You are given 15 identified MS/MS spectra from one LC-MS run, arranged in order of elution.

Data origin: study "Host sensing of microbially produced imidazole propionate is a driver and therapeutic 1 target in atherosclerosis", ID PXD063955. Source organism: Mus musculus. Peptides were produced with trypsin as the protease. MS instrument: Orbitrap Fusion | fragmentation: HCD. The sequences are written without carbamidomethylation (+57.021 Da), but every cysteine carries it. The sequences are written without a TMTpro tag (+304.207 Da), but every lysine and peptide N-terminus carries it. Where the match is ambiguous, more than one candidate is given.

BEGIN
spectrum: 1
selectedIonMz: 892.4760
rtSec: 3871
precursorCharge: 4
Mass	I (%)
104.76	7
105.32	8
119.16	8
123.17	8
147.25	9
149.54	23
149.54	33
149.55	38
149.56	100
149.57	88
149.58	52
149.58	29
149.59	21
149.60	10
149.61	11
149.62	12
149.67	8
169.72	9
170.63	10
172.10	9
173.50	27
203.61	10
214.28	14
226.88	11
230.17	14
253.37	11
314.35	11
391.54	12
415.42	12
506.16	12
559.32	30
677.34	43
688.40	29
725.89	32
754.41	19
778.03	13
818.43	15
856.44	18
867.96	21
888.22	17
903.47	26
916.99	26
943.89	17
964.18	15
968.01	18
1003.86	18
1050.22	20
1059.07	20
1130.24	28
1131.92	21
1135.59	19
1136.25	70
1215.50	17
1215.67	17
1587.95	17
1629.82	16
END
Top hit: DQEPEKDGQVAQEETGPEKPSVTR
Match probability: 90%
Elemental formula: C133[13C]21H251N35[15N]6O54 | Precursor mass error: +1.9 ppm
Fragment assignments: y5 559.32 | b3 677.34 | y10^2 688.40 | b7^2 725.89 | b8^2 754.41 | b9^2 818.43 | b10^2 867.96 | precursor-NH3^4 888.22 | b11^2 903.47 | y14^2 916.99 | y21^3 964.18 | y17^2 1059.07

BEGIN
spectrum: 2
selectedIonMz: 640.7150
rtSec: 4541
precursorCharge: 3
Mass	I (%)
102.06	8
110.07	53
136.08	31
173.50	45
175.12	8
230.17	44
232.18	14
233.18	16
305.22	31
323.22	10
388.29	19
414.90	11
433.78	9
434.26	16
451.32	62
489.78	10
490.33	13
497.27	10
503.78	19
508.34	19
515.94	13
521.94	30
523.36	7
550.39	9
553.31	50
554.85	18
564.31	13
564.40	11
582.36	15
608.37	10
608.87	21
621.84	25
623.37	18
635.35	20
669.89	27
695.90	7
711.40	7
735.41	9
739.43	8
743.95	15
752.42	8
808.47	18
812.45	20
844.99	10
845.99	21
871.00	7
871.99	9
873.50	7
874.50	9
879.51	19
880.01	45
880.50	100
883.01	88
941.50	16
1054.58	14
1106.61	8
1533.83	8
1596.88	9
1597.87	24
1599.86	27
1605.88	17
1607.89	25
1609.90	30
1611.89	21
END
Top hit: EKLETEMK
Match probability: 99%
Elemental formula: C66[13C]21H149N13[15N]6O25S | Precursor mass error: +0.6 ppm
Fragment assignments: imm(E) 102.06 | tag ion 305.22 | b2^2 433.78 | b1 434.26 | y1 451.32 | b3^2 490.33 | b4^2 554.85 | y2 582.36 | b6^2 669.89 | y3 711.40 | b7^2 735.41 | y7^2 743.95 | y4 812.45 | y5 941.50 | y6 1054.58

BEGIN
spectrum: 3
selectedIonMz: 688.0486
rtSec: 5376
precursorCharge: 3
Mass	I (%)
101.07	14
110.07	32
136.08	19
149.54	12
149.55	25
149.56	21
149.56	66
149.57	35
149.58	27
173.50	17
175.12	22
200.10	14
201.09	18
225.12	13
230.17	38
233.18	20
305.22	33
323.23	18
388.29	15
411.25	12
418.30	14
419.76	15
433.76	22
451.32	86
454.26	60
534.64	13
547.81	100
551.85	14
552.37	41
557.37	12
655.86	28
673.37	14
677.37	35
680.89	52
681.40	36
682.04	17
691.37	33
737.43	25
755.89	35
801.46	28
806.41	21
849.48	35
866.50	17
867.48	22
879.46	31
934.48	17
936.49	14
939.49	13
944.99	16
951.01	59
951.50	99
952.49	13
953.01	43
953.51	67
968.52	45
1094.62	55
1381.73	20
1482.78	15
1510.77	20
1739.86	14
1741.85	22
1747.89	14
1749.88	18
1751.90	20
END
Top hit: LRYEIDTGEETK
Match probability: 99%
Elemental formula: C78[13C]14H150N18[15N]4O30 | Precursor mass error: +0.0 ppm
Fragment assignments: imm(Y) 136.08 | tag ion 305.22 | b1 418.30 | b4^2 433.76 | y1 451.32 | b6^2 547.81 | y2 552.37 | b2-NH3 557.37 | y3 681.40 | precursor-H2O^3 682.04 | b9^2 691.37 | b10^2 755.89 | b11^2 806.41 | b4-NH3 849.48 | b4 866.50 | y5 867.48 | y6-NH3 951.50 | y6 968.52 | b6 1094.62 | b9 1381.73 | a10 1482.78 | b10 1510.77

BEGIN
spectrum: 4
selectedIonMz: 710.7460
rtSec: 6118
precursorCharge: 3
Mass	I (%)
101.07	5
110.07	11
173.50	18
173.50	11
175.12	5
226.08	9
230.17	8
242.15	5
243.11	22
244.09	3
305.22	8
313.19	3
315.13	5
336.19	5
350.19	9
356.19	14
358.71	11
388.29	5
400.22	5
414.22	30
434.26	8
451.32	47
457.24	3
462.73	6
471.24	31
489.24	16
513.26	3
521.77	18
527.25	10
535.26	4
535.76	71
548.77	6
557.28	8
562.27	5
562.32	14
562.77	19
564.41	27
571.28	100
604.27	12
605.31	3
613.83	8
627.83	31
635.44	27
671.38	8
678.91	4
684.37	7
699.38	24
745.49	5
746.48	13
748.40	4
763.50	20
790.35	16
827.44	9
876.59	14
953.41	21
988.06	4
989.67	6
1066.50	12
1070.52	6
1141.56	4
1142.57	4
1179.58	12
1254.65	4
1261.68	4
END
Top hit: EQHQNEALLQAIK
Match probability: 99%
Elemental formula: C81[13C]14H158N22[15N]4O28 | Precursor mass error: +3.4 ppm
Fragment assignments: imm(Q) 101.07 | imm(H) 110.07 | int. NE-H2O 226.08 | int. LQ 242.15 | int. QN 243.11 | int. NE 244.09 | tag ion 305.22 | int. LQA 313.19 | int. NEA 315.13 | b3^2 350.19 | b4^2 414.22 | b1 434.26 | y1 451.32 | b5-NH3^2 462.73 | b5^2 471.24 | b6-NH3^2 527.25 | b6^2 535.76 | b7-H2O^2 562.27 | b2 562.32 | b7-NH3^2 562.77 | y2 564.41 | b7^2 571.28 | b8^2 627.83 | y3 635.44 | a3 671.38 | b9^2 684.37 | b3 699.38 | y4-H2O 745.49 | y4-NH3 746.48 | b10^2 748.40 | y4 763.50 | b4 827.44 | y5 876.59 | y6 989.67 | b6 1070.52 | b7 1141.56 | b7 13C 1142.57 | b8 1254.65

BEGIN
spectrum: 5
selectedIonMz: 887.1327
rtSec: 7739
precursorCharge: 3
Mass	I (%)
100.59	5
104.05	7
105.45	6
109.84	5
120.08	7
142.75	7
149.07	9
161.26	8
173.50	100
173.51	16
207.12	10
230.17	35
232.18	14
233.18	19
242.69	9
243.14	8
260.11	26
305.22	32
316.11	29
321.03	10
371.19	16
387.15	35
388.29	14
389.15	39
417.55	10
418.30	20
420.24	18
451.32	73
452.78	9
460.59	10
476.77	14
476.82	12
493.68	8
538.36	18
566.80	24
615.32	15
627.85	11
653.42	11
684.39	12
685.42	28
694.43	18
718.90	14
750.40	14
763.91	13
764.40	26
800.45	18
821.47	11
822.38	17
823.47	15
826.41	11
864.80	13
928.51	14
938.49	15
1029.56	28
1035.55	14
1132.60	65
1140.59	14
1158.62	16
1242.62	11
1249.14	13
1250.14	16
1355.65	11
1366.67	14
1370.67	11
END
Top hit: DAESDKLCPPDEGWK
Match probability: 99%
Elemental formula: C98[13C]21H186N22[15N]6O37S | Precursor mass error: -0.7 ppm
Fragment assignments: tag ion 305.22 | b1 420.24 | y1 451.32 | y7^2 566.80 | b6^2 627.85 | b7^2 684.39 | y3 694.43 | b8^2 764.40 | b5 822.38 | y4 823.47 | y5 938.49 | y6 1035.55 | y7 1132.60

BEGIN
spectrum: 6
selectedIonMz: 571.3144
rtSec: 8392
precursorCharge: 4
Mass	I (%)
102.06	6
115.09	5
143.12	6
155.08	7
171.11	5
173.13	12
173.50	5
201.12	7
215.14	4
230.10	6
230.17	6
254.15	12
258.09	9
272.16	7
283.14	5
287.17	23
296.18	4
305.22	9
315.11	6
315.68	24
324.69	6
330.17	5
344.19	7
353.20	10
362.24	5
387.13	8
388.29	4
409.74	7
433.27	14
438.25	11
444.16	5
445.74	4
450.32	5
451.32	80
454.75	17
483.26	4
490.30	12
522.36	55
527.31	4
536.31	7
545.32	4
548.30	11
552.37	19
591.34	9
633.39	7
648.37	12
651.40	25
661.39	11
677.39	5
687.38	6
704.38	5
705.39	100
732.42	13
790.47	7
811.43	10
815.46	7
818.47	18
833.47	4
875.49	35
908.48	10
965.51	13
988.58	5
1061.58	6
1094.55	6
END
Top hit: GAGTGGLGLTVEGPCEAK
Match probability: 99%
Elemental formula: C85[13C]14H166N22[15N]4O32S | Precursor mass error: +2.3 ppm
Fragment assignments: imm(E) 102.06 | int. GL-CO 143.12 | int. GP 155.08 | int. GL 171.11 | int. TV-CO 173.13 | int. TV 201.12 | int. LT 215.14 | int. PC-CO 230.10 | int. GLT-H2O 254.15 | int. PC 258.09 | int. GLT 272.16 | tag ion 305.22 | int. GPC 315.11 | int. TVE 330.17 | b1 362.24 | int. PCE 387.13 | b2 433.27 | int. EGPC 444.16 | y5-H2O^2 445.74 | y1 451.32 | y5^2 454.75 | y6^2 483.26 | b3 490.30 | y2 522.36 | b4 591.34 | y3-H2O 633.39 | b5 648.37 | y3 651.40 | a6 677.39 | b6-H2O 687.38 | y10^2 704.38 | b6 705.39 | a7 790.47 | y4 811.43 | b7 818.47 | b8 875.49 | y5 908.48 | y6 965.51 | b9 988.58 | y7 1094.55
Probably co-isolated: QDLATLDVTK [z=3] - b2 548.30 | y2 552.37 | b3 661.39 | b4 732.42 | b5 833.47 | b7 1061.58

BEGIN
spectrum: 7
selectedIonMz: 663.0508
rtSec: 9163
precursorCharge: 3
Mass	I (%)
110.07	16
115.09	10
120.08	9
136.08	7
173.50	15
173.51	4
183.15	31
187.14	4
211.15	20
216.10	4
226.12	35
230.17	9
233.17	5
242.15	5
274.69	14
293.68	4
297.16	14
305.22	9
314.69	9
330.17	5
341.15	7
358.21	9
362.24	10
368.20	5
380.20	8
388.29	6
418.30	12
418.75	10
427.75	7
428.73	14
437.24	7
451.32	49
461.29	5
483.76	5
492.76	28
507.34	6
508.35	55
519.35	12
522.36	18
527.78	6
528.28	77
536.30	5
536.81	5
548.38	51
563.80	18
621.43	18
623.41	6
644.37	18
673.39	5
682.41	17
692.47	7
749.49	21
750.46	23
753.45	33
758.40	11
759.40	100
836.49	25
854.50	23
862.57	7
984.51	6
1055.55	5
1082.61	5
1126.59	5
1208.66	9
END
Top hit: LTYATIDGSVNPK
Match probability: 99%
Elemental formula: C77[13C]14H149N17[15N]4O27 | Precursor mass error: +1.1 ppm
Fragment assignments: imm(Y) 136.08 | y2^2 274.69 | tag ion 305.22 | int. TID 330.17 | b1 418.30 | y1 451.32 | b2 519.35 | y2 548.38 | y10-H2O^2 644.37 | b3 682.41 | b4 753.45 | b5-H2O 836.49 | b5 854.50 | b7 1082.61 | b9-H2O 1208.66

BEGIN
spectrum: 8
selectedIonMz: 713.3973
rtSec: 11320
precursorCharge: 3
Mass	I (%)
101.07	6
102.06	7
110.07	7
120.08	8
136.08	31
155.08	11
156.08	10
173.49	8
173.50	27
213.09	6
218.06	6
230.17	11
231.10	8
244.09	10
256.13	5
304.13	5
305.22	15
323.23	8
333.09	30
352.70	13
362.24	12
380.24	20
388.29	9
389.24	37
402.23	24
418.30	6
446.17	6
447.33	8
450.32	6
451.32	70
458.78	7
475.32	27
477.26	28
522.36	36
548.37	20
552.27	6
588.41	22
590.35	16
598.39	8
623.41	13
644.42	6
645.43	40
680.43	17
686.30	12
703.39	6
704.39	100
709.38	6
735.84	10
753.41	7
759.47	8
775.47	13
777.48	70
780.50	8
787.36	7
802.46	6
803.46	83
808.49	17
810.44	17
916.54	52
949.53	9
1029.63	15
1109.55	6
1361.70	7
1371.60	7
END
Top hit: GDINVLLCGDPGTAK
Match probability: 99%
Elemental formula: C80[13C]14H158N20[15N]4O29S | Precursor mass error: +0.1 ppm
Fragment assignments: int. PG 155.08 | int. DP 213.09 | int. CG 218.06 | int. PGT 256.13 | tag ion 305.22 | int. CGD 333.09 | b1 362.24 | y5-H2O^2 380.24 | y5^2 389.24 | int. LCGD 446.17 | y1 451.32 | b2 477.26 | y2 522.36 | b3 590.35 | y3 623.41 | y4 680.43 | b4 704.39 | y11-NH3^2 709.38 | y5-H2O 759.47 | a5 775.47 | y5 777.48 | b5 803.46 | b6 916.54 | y7 949.53 | b7 1029.63 | y8 1109.55 | b10 1361.70

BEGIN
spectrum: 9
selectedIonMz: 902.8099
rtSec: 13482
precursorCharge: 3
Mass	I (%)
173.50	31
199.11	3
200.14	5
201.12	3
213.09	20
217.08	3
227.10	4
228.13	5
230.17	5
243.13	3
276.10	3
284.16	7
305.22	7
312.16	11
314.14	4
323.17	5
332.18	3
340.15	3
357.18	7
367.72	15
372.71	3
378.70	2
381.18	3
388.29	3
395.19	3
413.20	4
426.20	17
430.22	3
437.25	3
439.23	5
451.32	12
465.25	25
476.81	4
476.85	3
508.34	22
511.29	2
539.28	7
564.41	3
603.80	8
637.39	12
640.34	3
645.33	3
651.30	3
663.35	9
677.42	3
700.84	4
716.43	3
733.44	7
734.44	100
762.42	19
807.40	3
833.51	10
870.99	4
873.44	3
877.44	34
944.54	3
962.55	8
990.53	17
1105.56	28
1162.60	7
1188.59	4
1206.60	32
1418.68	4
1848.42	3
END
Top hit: CPTVDIDTPDVNIEVPEGK
Match probability: 99%
Elemental formula: C105[13C]14H194N24[15N]4O40S | Precursor mass error: -0.0 ppm
Fragment assignments: int. PT 199.11 | int. NI-CO 200.14 | int. TV 201.12 | int. PD 213.09 | int. DT 217.08 | int. PE 227.10 | int. NI 228.13 | int. IE 243.13 | tag ion 305.22 | int. PDV 312.16 | int. DTP 314.14 | int. NIE 357.18 | y4^2 367.72 | int. PTVD 413.20 | int. PDVN 426.20 | a1 437.25 | y1 451.32 | b1 465.25 | y2 508.34 | int. PDVNI 539.28 | y3 637.39 | b3-H2O 645.33 | b3 663.35 | y4-H2O 716.43 | y4 734.44 | b4 762.42 | y5 833.51 | b5 877.44 | y6-H2O 944.54 | y6 962.55 | b6 990.53 | b7 1105.56 | b8-H2O 1188.59 | b8 1206.60 | b10 1418.68

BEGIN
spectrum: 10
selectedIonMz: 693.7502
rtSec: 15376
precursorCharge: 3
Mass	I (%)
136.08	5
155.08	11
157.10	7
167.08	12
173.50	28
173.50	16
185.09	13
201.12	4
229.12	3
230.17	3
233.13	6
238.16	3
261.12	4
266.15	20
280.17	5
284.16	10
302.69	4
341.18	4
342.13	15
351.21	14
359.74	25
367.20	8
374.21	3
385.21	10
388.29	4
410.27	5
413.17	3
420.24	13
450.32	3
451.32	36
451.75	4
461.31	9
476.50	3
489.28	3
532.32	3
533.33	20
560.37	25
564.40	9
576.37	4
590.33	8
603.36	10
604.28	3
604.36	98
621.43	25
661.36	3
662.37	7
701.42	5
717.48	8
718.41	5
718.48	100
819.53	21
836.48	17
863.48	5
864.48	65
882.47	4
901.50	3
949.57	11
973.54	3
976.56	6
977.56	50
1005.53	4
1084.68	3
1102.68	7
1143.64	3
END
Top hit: DLAPYLPSVTPGLK
Match probability: 99%
Elemental formula: C85[13C]14H161N17[15N]4O26 | Precursor mass error: +0.7 ppm
Fragment assignments: imm(Y) 136.08 | int. PG 155.08 | int. PS-CO 157.10 | int. PS-H2O 167.08 | int. PS 185.09 | int. VT 201.12 | int. PY-CO 233.13 | int. PY 261.12 | int. PSV-H2O 266.15 | int. PSV 284.16 | y4^2 359.74 | int. PYL 374.21 | int. PSVT 385.21 | y5^2 410.27 | b1 420.24 | y1 451.32 | b2 533.33 | y2 564.40 | a3 576.37 | b3 604.36 | y3 621.43 | b4 701.42 | y4 718.48 | y5 819.53 | a5 836.48 | b5 864.48 | a6 949.57 | b6 977.56 | y8-H2O 1084.68 | y8 1102.68 | b8-H2O 1143.64
Probably co-isolated: GVVPEDAVETLAGSLGTR [z=3] - b2 461.31 | b3 560.37 | y6 590.33 | y7 661.36 | b6 901.50

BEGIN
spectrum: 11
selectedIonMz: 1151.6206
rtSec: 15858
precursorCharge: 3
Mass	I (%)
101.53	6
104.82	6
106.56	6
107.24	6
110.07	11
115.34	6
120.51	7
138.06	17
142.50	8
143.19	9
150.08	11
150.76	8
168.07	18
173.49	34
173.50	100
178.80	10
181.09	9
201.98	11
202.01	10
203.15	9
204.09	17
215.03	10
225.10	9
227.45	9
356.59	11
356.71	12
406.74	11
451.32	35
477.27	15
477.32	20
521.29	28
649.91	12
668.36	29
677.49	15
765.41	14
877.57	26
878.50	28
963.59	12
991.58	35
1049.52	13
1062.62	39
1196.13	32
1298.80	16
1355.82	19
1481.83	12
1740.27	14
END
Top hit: SEFPILAPGGGEGEEVSHGPPQVAELLK
Match probability: 90%
Elemental formula: C143[13C]14H248N34[15N]4O48 | Precursor mass error: -2.4 ppm
Fragment assignments: imm(H) 110.07 | int. SH 225.10 | y1 451.32 | b2 521.29 | y9^2 649.91 | b3 668.36 | y3 677.49 | b4 765.41 | y5 877.57 | b5 878.50 | a6 963.59 | b6 991.58 | b18^2 1049.52 | b7 1062.62 | y21^2 1196.13 | y9 1298.80 | y10 1355.82

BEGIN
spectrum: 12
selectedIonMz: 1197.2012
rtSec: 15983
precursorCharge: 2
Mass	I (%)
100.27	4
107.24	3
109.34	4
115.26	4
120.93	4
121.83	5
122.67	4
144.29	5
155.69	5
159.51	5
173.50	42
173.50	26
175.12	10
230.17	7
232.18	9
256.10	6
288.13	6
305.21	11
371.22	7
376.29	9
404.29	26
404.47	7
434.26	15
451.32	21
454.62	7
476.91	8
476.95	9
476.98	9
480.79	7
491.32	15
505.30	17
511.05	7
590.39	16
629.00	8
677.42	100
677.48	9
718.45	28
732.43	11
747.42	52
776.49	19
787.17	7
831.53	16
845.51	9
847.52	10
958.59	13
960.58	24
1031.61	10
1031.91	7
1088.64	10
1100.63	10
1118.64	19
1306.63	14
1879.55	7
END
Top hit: VSVQLEASPAFLAVPEK
Match probability: 99%
Elemental formula: C98[13C]14H183N21[15N]4O31 | Precursor mass error: +0.6 ppm
Fragment assignments: tag ion 305.21 | a1 376.29 | b1 404.29 | y1 451.32 | b2 491.32 | b3 590.39 | y3 677.42 | b4 718.45 | y4 776.49 | b5 831.53 | y5 847.52 | b6 960.58 | b7 1031.61 | b8-H2O 1100.63 | b8 1118.64

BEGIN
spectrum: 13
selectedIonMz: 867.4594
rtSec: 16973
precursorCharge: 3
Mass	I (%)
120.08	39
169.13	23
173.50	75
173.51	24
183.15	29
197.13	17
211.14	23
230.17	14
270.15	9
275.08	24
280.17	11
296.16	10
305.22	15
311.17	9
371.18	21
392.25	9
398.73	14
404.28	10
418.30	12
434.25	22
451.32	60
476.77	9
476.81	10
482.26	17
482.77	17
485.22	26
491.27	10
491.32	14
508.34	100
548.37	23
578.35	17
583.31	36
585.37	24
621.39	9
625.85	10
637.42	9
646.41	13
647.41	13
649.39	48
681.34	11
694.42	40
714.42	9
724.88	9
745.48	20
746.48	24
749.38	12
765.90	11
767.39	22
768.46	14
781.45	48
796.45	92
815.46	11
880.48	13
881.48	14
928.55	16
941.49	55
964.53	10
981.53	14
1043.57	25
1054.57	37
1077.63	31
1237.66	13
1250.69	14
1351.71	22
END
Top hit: YDPSLTFSENVDLTEPIISR
Match probability: 90%
Elemental formula: C110[13C]7H183N25[15N]2O39 | Precursor mass error: +8.5 ppm
Fragment assignments: imm(F) 120.08 | tag ion 305.22 | b2 583.31 | y5 585.37 | y6 714.42 | b4-H2O 749.38 | b4 767.39 | y7 815.46 | b5 880.48 | b5 13C 881.48 | y8 928.55 | b6 981.53 | y9 1043.57
Probably co-isolated: SVSAFAPICNPVLCSWGK [z=3] - y1 451.32 | b2 491.32 | y2 508.34 | b3 578.35 | b4 649.39 | y3 694.42 | y4 781.45 | b5 796.45 | y5 941.49 | y6 1054.57 | b8 1077.63 | b9 1237.66 | y8 1250.69 | b10 1351.71

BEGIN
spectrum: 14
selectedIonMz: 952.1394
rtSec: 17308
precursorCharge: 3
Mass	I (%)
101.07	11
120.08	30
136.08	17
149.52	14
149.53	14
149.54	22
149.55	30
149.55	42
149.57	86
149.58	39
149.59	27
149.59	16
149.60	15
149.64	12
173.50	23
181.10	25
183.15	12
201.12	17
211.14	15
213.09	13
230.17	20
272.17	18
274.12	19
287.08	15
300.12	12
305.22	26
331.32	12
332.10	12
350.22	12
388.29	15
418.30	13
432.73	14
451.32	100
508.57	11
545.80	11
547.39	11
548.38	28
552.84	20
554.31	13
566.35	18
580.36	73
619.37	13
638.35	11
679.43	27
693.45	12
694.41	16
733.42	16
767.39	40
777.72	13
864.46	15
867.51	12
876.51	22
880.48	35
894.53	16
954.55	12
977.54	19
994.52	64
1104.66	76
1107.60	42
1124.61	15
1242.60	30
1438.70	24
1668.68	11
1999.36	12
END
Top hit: GGLSNMLFQCSLPDSIASVGDEPR
Match probability: 90%
Elemental formula: C115[13C]7H197N31[15N]2O41S2 | Precursor mass error: +0.1 ppm
Fragment assignments: imm(Q) 101.07 | imm(F) 120.08 | y2 272.17 | tag ion 305.22 | b4 619.37 | b5 733.42 | b6 864.46 | b7 977.54 | b8-NH3 1107.60 | b8 1124.61 | y12 1242.60

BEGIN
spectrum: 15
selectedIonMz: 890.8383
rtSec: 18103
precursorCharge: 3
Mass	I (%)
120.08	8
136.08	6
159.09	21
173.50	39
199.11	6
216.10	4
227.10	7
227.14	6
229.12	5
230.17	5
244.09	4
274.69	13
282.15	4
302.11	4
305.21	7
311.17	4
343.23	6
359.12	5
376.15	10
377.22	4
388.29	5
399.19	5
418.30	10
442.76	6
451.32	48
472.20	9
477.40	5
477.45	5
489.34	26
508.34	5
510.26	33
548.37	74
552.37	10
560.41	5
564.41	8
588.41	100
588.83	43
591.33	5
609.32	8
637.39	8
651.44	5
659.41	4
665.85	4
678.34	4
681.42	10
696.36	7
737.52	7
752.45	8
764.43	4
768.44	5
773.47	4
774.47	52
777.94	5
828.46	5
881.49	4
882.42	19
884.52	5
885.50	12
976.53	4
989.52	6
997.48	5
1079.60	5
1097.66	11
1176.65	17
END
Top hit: LAVPPSLDVSADWLQPEPK
Match probability: 90%
Elemental formula: C111[13C]14H198N24[15N]4O35 | Precursor mass error: +0.2 ppm
Fragment assignments: imm(W) 159.09 | int. PE-CO 199.11 | int. PE 227.10 | int. LD 229.12 | y2^2 274.69 | int. PPS 282.15 | int. DW 302.11 | tag ion 305.21 | b1 418.30 | y5-H2O^2 442.76 | y1 451.32 | b2 489.34 | int. PPSLD 510.26 | y2 548.37 | a3 560.41 | b3 588.41 | int. PPSLDV 609.32 | y3-H2O 659.41 | y4 774.47 | y5-H2O 884.52 | y5-NH3 885.50 | b8 1097.66